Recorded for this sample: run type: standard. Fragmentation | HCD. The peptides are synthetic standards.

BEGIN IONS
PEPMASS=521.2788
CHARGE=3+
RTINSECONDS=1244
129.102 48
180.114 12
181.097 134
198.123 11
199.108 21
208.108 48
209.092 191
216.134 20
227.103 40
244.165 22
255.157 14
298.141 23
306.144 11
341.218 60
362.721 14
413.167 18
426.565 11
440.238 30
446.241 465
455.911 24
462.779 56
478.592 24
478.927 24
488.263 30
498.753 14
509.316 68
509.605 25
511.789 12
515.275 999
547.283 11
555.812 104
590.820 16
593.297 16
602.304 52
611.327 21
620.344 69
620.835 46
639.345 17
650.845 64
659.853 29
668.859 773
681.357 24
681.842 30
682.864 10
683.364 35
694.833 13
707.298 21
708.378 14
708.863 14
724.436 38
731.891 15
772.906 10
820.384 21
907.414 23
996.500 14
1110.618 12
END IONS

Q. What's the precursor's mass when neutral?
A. In daltons, 1560.815, from (m/z − 1.00728) × 3.

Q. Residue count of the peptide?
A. Its length is 15 residues.

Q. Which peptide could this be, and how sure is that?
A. QPPEADSLSKPAPPK
Posterior probability: 99%

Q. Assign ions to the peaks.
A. 129.102 = y1-H2O, 198.123 = a2, 199.108 = internal PE-CO, 208.108 = b2-H2O, 209.092 = b2-NH3, 216.134 = internal SK, 227.103 = internal PE, 244.165 = y2, 255.157 = y5²⁺, 298.141 = internal PEA, 306.144 = b3-NH3, 341.218 = y3, 362.721 = y7²⁺, 413.167 = internal PEAD, 446.241 = y13³⁺, 462.779 = y9²⁺, 478.592 = y14³⁺, 478.927 = y14³⁺ iso1, 515.275 = precursor-H2O³⁺, 555.812 = y11²⁺, 602.304 = b12-H2O²⁺, 611.327 = y12-H2O²⁺, 659.853 = y13-H2O²⁺, 668.859 = y13²⁺, 707.298 = b7-H2O, 708.378 = y14-H2O²⁺, 724.436 = y7, 820.384 = b8-H2O, 907.414 = b9-H2O, 1110.618 = y11